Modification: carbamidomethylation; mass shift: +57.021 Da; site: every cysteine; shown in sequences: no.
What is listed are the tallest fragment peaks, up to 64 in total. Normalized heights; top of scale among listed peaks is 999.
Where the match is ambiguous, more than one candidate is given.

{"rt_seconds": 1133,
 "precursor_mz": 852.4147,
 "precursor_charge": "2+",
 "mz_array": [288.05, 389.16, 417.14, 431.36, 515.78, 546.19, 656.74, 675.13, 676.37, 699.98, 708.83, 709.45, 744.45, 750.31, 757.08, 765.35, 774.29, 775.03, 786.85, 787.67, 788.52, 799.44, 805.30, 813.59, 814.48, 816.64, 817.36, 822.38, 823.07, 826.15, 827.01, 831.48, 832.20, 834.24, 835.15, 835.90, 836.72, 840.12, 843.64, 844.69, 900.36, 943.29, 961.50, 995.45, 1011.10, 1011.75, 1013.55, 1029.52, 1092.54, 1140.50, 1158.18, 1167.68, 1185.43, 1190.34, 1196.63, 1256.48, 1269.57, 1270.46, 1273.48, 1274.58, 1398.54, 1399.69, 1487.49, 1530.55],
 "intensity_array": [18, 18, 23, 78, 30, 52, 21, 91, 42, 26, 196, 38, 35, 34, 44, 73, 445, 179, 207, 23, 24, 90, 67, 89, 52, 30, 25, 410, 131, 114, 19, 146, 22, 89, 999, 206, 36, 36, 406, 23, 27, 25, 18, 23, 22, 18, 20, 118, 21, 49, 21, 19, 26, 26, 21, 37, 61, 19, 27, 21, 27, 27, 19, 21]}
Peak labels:
431.36 y3 +QQR
744.45 y6 +LAE
900.36 y7 +R
1029.52 y8 +E
708.83 y11^2+ +EEE
774.29 y12^2+ +M
288.05 b2 +RM
417.14 b3 +E
546.19 b4 +E
675.13 b5 +E
1273.48 b10
1140.50 y9-H2O
1269.57 y10-H2O
1398.54 y11-H2O
1530.55 y12-NH3
943.29 b7-NH3
1256.48 b10-NH3
389.16 a3
843.64 precursor-H2O^2+
1274.58 b10 M+1
Best candidate: RMEEEERLAEQQR
Posterior probability: 99%
Modifications: none; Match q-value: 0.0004; Protein match: Plectin (PLEC, Q15149); Location: 1480-1492

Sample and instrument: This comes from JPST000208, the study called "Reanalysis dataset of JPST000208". Species: Homo sapiens. The peptides result from digestion with trypsin. The instrument used was LTQ Orbitrap Velos. Fragments were measured at unit resolution, so match them within 0.5 m/z.